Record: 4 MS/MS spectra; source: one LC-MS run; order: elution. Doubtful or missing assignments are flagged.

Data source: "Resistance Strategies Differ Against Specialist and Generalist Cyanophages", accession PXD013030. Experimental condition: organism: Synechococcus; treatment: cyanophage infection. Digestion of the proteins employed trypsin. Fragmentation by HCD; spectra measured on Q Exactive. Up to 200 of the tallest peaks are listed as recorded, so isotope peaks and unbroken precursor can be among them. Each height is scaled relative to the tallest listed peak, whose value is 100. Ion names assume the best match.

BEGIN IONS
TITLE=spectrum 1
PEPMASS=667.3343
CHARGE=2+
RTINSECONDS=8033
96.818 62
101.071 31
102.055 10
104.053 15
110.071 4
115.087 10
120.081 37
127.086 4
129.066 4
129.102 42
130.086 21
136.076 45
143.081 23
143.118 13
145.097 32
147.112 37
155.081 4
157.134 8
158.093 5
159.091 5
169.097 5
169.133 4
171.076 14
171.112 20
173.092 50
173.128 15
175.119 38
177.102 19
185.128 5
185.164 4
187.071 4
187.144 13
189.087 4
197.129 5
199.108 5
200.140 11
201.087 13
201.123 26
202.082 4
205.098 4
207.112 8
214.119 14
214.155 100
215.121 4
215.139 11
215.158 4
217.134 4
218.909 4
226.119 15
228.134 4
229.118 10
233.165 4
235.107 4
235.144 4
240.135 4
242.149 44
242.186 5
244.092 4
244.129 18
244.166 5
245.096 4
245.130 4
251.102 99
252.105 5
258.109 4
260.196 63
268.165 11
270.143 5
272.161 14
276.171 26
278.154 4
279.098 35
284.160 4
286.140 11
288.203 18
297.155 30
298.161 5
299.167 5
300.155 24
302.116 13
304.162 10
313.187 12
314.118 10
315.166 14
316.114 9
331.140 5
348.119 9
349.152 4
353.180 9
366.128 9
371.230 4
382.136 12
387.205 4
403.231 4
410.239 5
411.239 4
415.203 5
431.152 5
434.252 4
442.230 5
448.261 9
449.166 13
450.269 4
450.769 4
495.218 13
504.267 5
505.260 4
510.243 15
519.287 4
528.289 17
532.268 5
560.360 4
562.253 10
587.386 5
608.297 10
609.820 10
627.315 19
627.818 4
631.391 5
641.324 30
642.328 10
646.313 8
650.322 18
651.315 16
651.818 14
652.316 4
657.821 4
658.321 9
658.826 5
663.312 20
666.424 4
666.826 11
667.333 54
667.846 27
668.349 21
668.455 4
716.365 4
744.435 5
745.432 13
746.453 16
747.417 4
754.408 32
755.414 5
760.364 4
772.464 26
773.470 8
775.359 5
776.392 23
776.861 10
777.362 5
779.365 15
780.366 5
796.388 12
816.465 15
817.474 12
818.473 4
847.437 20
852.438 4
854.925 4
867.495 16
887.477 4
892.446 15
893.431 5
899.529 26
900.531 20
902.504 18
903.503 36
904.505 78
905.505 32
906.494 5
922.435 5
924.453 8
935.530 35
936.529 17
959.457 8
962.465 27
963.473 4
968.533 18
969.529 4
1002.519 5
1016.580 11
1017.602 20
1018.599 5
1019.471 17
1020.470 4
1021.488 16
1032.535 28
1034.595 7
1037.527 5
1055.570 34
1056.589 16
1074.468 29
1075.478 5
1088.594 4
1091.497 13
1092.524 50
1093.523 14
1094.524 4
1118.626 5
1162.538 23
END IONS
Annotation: 147.112 is y1, 278.154 is y2, 448.261 is y4, 650.322 is y6, 779.365 is y7, 892.446 is y8, 1021.488 is y9, 1092.524 is y10, 129.066 is b1, 242.149 is b2, 313.187 is b3, 442.230 is b4, 129.102 is y1-H2O, 130.086 is y1-NH3, 101.071 is a1, 214.155 is a2, 658.321 is prec-H2O++, 102.055 is Imm-E, 104.053 is Imm-M, 215.158 is a2 13C, 658.826 is prec-H2O++ 13C, 780.366 is y7 13C, 1093.523 is y10 13C, 1094.524 is y10 13C2
Call: (+57.02)-ALAELESDGLMK
Reliability: 60%
Competing matches: anything else (prob. 40%)

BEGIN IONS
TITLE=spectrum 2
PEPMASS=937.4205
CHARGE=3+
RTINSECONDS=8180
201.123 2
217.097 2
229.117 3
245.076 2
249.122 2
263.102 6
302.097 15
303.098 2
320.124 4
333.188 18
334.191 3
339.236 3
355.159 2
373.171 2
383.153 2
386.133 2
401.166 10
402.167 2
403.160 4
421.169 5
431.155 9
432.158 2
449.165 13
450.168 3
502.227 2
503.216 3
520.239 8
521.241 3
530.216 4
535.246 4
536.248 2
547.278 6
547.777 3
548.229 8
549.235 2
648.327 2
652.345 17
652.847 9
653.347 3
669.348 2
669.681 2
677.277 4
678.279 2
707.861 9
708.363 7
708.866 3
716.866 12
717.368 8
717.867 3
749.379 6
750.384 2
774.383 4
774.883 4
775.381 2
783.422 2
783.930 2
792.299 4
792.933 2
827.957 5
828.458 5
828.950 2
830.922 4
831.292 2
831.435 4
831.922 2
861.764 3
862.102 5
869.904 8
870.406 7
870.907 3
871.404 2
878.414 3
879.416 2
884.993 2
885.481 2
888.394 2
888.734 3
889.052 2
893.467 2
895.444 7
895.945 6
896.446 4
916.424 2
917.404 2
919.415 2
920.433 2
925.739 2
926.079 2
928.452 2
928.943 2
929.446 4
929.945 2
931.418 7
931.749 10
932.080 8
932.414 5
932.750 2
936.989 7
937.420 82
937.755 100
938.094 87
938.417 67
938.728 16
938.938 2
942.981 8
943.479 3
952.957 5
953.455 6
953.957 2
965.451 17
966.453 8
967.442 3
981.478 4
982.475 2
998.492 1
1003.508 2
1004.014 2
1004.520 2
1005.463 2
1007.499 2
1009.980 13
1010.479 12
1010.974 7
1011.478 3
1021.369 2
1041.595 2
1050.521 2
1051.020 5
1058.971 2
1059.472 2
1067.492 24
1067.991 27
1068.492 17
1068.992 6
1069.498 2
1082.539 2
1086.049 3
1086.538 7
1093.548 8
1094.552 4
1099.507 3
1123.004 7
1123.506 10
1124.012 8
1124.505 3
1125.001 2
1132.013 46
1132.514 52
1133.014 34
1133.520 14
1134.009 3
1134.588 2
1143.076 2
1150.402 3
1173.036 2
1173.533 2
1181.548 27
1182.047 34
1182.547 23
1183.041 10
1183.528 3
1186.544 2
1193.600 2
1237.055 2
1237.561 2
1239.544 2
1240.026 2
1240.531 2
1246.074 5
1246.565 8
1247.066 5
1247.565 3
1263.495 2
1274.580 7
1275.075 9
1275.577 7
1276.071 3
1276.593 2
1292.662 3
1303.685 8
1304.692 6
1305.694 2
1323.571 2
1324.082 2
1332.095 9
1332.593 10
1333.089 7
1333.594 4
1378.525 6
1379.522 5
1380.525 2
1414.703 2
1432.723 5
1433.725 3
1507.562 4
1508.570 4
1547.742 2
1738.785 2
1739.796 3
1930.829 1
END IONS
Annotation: 333.188 is y3, 535.246 is y5, 648.327 is y6, 749.379 is y7, 878.414 is y8, 965.451 is y9, 1093.548 is y10, 547.278 is y10++, 1303.685 is y12, 652.345 is y12++, 1432.723 is y13, 716.866 is y13++, 1547.742 is y14, 774.383 is y14++, 830.922 is y15++, 895.444 is y16++, 952.957 is y17++, 1009.980 is y18++, 1067.492 is y19++, 1132.013 is y20++, 1181.548 is y21++, 1246.074 is y22++, 1274.580 is y23++, 1332.095 is y24++, 888.394 is y24+++, 263.102 is b2, 320.124 is b3, 449.165 is b4, 548.229 is b5, 677.277 is b6, 792.299 is b7, 1021.369 is b9, 1263.495 is b11, 1378.525 is b12, 1507.562 is b13, 1239.544 is b22++, 1414.703 is y13-H2O, 707.861 is y13-H2O++, 1058.971 is y19-NH3++, 1123.004 is y20-H2O++, 1237.055 is y22-H2O++, 1323.571 is y24-NH3++, 431.155 is b4-H2O, 421.169 is a4, 520.239 is a5, 931.418 is prec-H2O+++, 937.420 is prec+++, 201.123 is internal-LS, 229.117 is internal-EV, 245.076 is internal-ED, 302.097 is internal-N(+0.98)GE, 339.236 is internal-PIK, 373.171 is internal-LSDG, 401.166 is internal-N(+0.98)GEV, 303.098 is internal-N(+0.98)GE 13C, 334.191 is y3 13C, 402.167 is internal-N(+0.98)GEV 13C, 432.158 is b4-H2O 13C, 450.168 is b4 13C, 521.241 is a5 13C, 536.248 is y5 13C, 547.777 is y10++ 13C, 549.235 is b5 13C, 652.847 is y12++ 13C, 653.347 is y12++ 13C2, 678.279 is b6 13C, 708.363 is y13-H2O++ 13C, 708.866 is y13-H2O++ 13C2, 717.368 is y13++ 13C, 717.867 is y13++ 13C2, 750.384 is y7 13C, 774.883 is y14++ 13C, 775.381 is y14++ 13C2, 879.416 is y8 13C, 888.734 is y24+++ 13C, 895.945 is y16++ 13C, 896.446 is y16++ 13C2, 931.749 is prec-H2O+++ 13C, 932.080 is prec-H2O+++ 13C2, 932.414 is prec-H2O+++ 13C3, 937.755 is prec+++ 13C, 938.094 is prec+++ 13C2, 953.455 is y17++ 13C, 953.957 is y17++ 13C2, 966.453 is y9 13C, 1010.479 is y18++ 13C, 1010.974 is y18++ 13C2, 1011.478 is y18++ 13C3, 1059.472 is y19-NH3++ 13C, 1067.991 is y19++ 13C, 1068.492 is y19++ 13C2, 1068.992 is y19++ 13C3, 1094.552 is y10 13C, 1123.506 is y20-H2O++ 13C, 1124.012 is y20-H2O++ 13C2, 1124.505 is y20-H2O++ 13C3, 1132.514 is y20++ 13C, 1133.014 is y20++ 13C2, 1133.520 is y20++ 13C3, 1182.047 is y21++ 13C, 1182.547 is y21++ 13C2, 1183.041 is y21++ 13C3, 1237.561 is y22-H2O++ 13C, 1275.075 is y23++ 13C, 1275.577 is y23++ 13C2, 1276.071 is y23++ 13C3, 1304.692 is y12 13C, 1305.694 is y12 13C2, 1324.082 is y24-NH3++ 13C, 1332.593 is y24++ 13C, 1333.089 is y24++ 13C2, 1333.594 is y24++ 13C3, 1379.522 is b12 13C, 1380.525 is b12 13C2, 1433.725 is y13 13C, 1508.570 is b13 13C
Call: FN(+0.98)GEVEDNDELDEPIKSETLSDGTR
Reliability: 99%
Competing matches: none found

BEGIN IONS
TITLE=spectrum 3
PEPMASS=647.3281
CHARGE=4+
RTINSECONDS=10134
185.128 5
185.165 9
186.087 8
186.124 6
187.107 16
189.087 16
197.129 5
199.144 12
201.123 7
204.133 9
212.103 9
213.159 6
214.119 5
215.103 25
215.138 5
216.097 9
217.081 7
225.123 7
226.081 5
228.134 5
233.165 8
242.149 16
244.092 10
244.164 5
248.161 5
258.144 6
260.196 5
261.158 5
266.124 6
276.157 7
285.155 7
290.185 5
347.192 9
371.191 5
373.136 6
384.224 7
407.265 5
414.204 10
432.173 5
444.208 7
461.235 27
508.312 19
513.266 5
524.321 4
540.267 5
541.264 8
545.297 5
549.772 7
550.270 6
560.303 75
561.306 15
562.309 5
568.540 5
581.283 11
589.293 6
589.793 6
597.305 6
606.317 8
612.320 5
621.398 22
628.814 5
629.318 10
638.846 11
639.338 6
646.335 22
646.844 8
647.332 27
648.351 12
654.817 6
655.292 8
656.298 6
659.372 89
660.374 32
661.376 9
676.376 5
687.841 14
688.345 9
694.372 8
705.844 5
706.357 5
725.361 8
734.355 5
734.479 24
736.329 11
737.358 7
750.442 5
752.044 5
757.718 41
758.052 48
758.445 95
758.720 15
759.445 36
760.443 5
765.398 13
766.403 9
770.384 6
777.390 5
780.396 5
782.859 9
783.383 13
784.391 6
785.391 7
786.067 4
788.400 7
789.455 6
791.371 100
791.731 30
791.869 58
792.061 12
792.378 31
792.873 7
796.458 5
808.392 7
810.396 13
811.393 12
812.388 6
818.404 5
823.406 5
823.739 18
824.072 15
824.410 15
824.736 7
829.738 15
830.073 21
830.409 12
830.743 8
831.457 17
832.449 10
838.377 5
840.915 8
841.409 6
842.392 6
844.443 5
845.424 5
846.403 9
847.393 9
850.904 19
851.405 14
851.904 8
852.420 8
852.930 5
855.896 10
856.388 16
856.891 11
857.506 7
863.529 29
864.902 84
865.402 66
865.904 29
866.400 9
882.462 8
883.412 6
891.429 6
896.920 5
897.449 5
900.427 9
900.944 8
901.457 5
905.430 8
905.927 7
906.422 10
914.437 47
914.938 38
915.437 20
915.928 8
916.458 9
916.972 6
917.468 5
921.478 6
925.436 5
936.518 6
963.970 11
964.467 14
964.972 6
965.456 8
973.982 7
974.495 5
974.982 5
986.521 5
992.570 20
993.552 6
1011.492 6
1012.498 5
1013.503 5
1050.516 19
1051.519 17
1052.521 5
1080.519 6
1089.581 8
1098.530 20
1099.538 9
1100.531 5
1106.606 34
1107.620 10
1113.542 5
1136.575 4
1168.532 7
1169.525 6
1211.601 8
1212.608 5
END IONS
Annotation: 276.157 is y2, 347.192 is y3, 461.235 is y4, 560.303 is y5, 659.372 is y6, 758.445 is y7, 857.506 is y8, 639.338 is y12++, 186.124 is b2, 414.204 is b4, 846.403 is b8, 1080.519 is b10, 597.305 is b11++, 654.817 is b12++, 791.371 is b15++, 864.902 is b16++, 914.437 is b17++, 963.970 is b18++, 258.144 is y2-H2O, 444.208 is y4-NH3, 687.841 is y13-H2O++, 782.859 is b15-NH3++, 855.896 is b16-H2O++, 856.388 is b16-NH3++, 905.430 is b17-H2O++, 1052.521 is a10, 186.087 is internal-NA, 189.087 is internal-DT-CO, 199.144 is internal-VV, 212.103 is internal-NP, 214.119 is internal-VN, 217.081 is internal-DT, 285.155 is internal-VNA, 384.224 is internal-VVNA, 561.306 is y5 13C, 562.309 is y5 13C2, 660.374 is y6 13C, 661.376 is y6 13C2, 688.345 is y13-H2O++ 13C, 759.445 is y7 13C, 760.443 is y7 13C2, 791.869 is b15++ 13C, 856.891 is b16-NH3++ 13C, 865.402 is b16++ 13C, 865.904 is b16++ 13C2, 866.400 is b16++ 13C3, 905.927 is b17-H2O++ 13C, 906.422 is b17-H2O++ 13C2, 914.938 is b17++ 13C, 915.437 is b17++ 13C2, 964.467 is b18++ 13C, 964.972 is b18++ 13C2
Call: GKNNPSFTPHLDTGDFVVVVNAEK as its M+1 isotope
Reliability: 99%
Competing matches: none found

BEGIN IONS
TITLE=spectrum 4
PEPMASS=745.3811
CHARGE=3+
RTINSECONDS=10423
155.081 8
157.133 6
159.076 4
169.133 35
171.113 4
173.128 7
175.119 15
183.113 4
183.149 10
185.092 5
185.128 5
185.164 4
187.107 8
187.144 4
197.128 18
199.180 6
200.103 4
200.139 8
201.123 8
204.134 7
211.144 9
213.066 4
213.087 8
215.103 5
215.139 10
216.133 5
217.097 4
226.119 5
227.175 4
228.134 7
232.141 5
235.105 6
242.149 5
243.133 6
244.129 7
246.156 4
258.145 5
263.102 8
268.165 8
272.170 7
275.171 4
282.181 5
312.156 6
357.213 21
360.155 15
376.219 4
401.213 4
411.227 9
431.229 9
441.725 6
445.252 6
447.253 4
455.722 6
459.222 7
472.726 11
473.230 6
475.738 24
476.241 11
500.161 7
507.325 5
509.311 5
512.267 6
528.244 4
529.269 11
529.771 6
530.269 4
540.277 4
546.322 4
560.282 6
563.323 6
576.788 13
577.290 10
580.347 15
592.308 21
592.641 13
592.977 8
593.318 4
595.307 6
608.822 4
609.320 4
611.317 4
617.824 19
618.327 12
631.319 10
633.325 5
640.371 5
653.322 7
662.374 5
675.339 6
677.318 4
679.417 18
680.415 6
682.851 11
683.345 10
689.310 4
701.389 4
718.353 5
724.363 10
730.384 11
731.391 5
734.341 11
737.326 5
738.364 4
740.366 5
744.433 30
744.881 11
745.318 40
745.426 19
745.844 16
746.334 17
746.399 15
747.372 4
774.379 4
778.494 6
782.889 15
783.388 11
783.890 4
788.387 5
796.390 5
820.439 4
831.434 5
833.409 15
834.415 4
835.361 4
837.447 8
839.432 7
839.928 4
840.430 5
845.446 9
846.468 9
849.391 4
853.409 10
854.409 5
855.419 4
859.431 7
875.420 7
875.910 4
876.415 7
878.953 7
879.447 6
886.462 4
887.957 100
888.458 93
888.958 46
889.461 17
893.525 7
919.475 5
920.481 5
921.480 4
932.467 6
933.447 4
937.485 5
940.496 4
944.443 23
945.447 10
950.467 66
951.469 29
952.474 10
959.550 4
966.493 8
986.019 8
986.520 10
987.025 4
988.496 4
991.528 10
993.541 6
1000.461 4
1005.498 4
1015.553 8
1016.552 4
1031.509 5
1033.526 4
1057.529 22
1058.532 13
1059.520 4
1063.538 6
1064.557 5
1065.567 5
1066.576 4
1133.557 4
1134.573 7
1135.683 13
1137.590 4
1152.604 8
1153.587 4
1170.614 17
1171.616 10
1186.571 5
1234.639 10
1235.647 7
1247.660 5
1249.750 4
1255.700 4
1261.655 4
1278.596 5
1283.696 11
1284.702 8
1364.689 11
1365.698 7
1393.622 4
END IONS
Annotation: 175.119 is y1, 232.141 is y2, 445.252 is y4, 560.282 is y5, 631.319 is y6, 845.446 is y8, 1015.553 is y10, 1152.604 is y11, 1364.689 is y13, 682.851 is y13++, 747.372 is y14++, 782.889 is y15++, 839.432 is y16++, 887.957 is y17++, 937.485 is y18++, 986.019 is y19++, 263.102 is b2, 360.155 is b3, 459.222 is b4, 966.493 is b9, 738.364 is y14-H2O++, 774.379 is y15-NH3++, 878.953 is y17-H2O++, 235.105 is a2, 431.229 is a4, 282.181 is internal-PLA, 312.156 is internal-DPV, 411.227 is internal-PLAE, 783.388 is y15++ 13C, 783.890 is y15++ 13C2, 839.928 is y16++ 13C, 840.430 is y16++ 13C2, 879.447 is y17-H2O++ 13C, 888.458 is y17++ 13C, 888.958 is y17++ 13C2, 889.461 is y17++ 13C3, 986.520 is y19++ 13C, 987.025 is y19++ 13C2, 1016.552 is y10 13C, 1365.698 is y13 13C
Call: FDPVPLAEPDHGLTLADVNGR as its M+1 isotope
Reliability: 99%
Competing matches: none found